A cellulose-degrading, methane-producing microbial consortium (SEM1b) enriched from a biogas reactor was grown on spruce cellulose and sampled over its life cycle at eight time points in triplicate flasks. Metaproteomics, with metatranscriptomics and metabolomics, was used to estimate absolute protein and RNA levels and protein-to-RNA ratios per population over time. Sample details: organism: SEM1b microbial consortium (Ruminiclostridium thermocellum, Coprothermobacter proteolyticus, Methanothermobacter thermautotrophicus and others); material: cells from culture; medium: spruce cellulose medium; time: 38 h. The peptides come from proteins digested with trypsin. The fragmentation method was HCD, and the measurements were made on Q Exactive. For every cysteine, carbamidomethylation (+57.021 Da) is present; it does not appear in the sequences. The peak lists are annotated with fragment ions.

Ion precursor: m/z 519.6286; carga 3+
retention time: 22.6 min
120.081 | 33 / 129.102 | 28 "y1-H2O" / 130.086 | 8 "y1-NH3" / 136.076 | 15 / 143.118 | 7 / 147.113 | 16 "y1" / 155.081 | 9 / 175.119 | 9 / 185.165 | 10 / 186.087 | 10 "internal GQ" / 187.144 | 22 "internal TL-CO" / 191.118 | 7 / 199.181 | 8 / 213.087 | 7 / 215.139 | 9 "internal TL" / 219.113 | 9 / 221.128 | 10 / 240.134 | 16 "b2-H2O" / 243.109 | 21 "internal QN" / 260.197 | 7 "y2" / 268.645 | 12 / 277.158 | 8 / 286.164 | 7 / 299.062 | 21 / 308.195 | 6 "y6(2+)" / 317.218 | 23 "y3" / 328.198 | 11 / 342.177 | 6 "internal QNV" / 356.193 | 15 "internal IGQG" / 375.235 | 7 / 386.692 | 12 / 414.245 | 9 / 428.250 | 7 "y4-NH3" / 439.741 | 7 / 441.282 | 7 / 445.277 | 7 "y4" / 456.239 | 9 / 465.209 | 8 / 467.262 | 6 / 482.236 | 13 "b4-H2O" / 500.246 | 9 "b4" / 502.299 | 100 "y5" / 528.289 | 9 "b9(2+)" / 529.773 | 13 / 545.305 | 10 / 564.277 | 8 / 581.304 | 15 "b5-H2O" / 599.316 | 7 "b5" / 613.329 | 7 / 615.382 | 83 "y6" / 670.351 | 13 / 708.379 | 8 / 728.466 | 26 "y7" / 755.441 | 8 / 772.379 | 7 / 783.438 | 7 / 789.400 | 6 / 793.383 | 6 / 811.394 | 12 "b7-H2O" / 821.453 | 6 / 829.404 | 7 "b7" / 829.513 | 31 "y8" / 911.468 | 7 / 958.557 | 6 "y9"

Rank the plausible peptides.
EKQNVETLIGQGIK [0.99]